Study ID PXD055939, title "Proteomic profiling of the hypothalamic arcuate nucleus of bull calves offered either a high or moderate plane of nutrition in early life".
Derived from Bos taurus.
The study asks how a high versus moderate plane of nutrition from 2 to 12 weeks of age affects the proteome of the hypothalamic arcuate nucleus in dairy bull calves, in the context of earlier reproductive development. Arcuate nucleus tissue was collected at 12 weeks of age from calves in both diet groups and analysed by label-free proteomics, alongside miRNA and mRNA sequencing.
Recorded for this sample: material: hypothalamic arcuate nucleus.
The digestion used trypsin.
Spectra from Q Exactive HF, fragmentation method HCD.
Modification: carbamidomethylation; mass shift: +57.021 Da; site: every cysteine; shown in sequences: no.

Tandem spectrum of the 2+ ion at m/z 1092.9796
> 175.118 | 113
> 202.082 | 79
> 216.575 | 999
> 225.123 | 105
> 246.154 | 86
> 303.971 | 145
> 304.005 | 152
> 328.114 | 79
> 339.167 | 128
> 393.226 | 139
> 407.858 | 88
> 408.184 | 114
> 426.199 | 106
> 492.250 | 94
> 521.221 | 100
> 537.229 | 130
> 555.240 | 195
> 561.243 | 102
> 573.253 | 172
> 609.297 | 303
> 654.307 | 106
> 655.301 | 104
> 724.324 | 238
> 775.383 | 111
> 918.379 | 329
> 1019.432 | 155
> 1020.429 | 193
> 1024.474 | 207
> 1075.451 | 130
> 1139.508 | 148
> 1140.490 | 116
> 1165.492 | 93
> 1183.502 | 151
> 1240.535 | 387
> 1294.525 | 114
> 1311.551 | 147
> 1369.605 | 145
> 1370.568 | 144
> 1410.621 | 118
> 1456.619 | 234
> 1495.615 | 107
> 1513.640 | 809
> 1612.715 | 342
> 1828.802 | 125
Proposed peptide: ELNSEVGSETDSNVDSEFAR (0.99)
Molecular formula: C88H137N25O40; Precursor error: -0.4 ppm; Protein match: Dystrobrevin alpha (DTNA, A0A3Q1MGW6); Position in protein: 661-680; Organism: Bos taurus; Precursor neutral mass: 2183.945 Da
Ion assignments:
- 175.118: y1
- 202.082: internal NS
- 225.123: b2-H2O
- 246.154: y2
- 339.167: b3-H2O
- 393.226: y3
- 426.199: b4-H2O
- 555.240: b5-H2O
- 561.243: y10-H2O 2+
- 573.253: b5
- 609.297: y5
- 654.307: b6-H2O
- 655.301: b6-NH3
- 724.324: y6
- 1024.474: y9
- 1139.508: y10
- 1240.535: y11
- 1369.605: y12
- 1456.619: y13
- 1495.615: y14-H2O
- 1513.640: y14
- 1612.715: y15
- 1828.802: y17